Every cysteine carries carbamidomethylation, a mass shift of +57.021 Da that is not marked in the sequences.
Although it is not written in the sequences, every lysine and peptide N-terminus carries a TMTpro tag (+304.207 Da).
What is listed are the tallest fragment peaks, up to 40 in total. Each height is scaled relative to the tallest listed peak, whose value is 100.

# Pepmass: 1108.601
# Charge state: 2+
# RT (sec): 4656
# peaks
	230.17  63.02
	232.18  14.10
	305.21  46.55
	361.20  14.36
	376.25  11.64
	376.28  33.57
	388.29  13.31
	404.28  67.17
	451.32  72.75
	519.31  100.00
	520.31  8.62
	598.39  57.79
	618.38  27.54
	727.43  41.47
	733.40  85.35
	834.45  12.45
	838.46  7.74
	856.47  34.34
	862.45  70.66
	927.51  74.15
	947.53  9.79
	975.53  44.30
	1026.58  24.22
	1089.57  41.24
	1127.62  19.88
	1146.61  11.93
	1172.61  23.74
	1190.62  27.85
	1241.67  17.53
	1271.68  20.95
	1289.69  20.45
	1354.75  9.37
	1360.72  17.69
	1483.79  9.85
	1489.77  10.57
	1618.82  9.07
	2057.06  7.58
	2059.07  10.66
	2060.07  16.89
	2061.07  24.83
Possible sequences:
1. VDVDELNTVAEEFK (confidence 0.99)
Formula: C86[13C]14H160N18[15N]4O33 | Intensity explained: 84% | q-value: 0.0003 | Protein match: Thioredoxin H3 (TRX3, Q42403) | Residues: 64-77 | Organism: Arabidopsis thaliana
Interpreted peaks: 451.32 = y1; 598.39 = y2; 727.43 = y3; 856.47 = y4; 927.51 = y5; 1026.58 = y6; 1127.62 = y7; 1241.67 = y8; 1354.75 = y9; 1483.79 = y10; 404.28 = b1; 519.31 = b2; 618.38 = b3; 733.40 = b4; 862.45 = b5; 975.53 = b6; 1089.57 = b7; 1190.62 = b8; 1289.69 = b9; 1360.72 = b10; 1489.77 = b11; 1618.82 = b12; 838.46 = y4-H2O; 1172.61 = b8-H2O; 1271.68 = b9-H2O; 376.28 = a1; 834.45 = a5; 947.53 = a6; 305.21 = intact tag

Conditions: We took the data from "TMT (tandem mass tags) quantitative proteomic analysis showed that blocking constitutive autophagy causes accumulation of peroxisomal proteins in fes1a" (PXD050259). The sample is from Arabidopsis thaliana. Sample details: material: seedlings; medium: MS solid medium. The protease used was trypsin. The measurements used Q Exactive HF as the mass spectrometer and HCD for fragmentation.